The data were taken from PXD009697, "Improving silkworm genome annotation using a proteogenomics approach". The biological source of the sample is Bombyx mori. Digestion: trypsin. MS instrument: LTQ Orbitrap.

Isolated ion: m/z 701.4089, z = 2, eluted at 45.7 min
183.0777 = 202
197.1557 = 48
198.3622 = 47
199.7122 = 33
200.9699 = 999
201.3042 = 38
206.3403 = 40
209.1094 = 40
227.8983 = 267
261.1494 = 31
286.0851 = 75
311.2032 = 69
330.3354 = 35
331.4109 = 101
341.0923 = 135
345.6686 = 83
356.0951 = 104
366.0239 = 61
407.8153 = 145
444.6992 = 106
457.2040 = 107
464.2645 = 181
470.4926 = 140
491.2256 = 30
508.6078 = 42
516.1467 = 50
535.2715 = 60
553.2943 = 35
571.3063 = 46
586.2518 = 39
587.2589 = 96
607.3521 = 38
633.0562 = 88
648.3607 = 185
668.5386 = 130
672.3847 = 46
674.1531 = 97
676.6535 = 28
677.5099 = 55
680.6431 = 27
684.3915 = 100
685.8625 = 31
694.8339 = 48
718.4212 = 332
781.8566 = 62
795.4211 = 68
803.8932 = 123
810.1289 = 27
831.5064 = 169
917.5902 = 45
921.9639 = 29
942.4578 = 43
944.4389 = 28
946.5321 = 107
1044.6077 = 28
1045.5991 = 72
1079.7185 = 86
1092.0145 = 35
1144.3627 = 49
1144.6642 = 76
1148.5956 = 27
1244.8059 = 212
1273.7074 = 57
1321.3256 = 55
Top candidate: KQ(deam)VVN(deam)IPSFIVR
Confidence: 99%
Theoretical neutral mass: 1400.8028 Da
Precursor error: +0.4 ppm
Matched intensity: 16%
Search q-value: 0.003
Source protein: Small ribosomal subunit protein uS4 (RpS9, Q5UAN5)
Location: 140-151
Measured neutral mass: 1400.803 Da
Order not shown by the fragments: P7-R12
Peak assignments: 718.4212 y6; 831.5064 y7; 946.5321 y8; 684.3915 b6; 1144.6642 y10; 1045.5991 y9; 1273.7074 y11; 571.3063 b5; 553.2943 b5-H2O